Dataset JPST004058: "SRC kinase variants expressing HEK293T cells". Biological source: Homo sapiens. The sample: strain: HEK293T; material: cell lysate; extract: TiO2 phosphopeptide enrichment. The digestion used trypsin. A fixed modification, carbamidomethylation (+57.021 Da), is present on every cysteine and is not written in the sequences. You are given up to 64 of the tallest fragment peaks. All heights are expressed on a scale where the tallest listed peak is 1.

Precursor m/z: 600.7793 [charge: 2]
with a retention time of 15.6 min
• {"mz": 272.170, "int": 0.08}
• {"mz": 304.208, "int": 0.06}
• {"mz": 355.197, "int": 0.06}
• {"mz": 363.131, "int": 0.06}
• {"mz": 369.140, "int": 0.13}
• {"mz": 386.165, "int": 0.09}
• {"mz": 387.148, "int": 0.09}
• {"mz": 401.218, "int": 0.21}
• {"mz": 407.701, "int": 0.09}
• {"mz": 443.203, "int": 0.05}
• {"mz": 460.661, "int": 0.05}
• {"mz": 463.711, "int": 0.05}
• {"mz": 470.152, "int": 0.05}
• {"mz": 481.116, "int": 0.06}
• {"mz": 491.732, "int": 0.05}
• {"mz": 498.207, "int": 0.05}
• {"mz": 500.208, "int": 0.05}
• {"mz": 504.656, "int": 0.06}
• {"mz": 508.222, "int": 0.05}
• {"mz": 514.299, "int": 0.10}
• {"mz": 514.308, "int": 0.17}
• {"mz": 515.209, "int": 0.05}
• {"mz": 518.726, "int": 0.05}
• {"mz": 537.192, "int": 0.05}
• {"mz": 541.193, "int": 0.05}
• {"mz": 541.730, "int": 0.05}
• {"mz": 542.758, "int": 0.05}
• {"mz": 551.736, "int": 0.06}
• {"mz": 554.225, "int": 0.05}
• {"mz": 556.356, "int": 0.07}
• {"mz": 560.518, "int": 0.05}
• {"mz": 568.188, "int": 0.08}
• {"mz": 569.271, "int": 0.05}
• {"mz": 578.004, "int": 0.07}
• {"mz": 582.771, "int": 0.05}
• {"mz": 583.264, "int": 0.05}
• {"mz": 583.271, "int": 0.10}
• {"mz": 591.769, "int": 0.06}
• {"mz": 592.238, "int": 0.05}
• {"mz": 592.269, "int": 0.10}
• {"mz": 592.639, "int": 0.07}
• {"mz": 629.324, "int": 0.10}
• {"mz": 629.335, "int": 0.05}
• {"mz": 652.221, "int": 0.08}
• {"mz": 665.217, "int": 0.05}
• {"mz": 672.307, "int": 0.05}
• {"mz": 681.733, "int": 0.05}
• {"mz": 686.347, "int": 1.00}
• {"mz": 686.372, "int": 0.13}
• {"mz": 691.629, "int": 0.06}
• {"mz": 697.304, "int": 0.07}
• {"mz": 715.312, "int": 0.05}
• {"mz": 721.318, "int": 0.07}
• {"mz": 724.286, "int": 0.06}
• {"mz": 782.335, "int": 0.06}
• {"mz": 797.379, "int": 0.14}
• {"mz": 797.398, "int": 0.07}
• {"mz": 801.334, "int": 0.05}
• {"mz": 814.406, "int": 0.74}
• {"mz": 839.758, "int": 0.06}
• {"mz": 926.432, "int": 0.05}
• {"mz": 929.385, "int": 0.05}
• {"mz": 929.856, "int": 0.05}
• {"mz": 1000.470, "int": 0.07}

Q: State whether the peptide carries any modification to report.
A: None to report.

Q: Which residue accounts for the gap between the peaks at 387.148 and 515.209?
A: Observed 128.061, residue mass 128.059, matched to glutamine (Q).

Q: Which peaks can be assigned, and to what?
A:
- y2, 272.17
- b4-18, 369.14
- internal AGEQ, 386.17
- b4, 387.15
- y3, 401.22
- y7^2, 407.70
- y8-17^2, 463.71
- y9-18^2, 491.73
- y4, 514.30
- b5, 515.21
- b6-18, 554.23
- parent-18^2, 591.77
- parent-17^2, 592.27
- y5, 629.32
- y6, 686.35
- b8-18, 782.34
- y7-17, 797.38
- y7, 814.41
- y8-17, 926.43
- b9, 929.39
- y9, 1000.47

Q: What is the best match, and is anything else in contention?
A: EAGEQGDIEPR (prob. 0.99)

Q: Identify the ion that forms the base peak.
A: The peak at m/z 686.347 comes from y6, that is, the last 6 residues (GDIEPR), charge 1+.

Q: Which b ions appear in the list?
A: b4, b5 and b9.

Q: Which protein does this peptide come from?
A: Ras GTPase-activating protein-binding protein 1 (G3BP1, Q13283), residues 321 to 331.

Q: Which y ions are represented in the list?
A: y2, y3, y4, y5, y6, y7 and y9.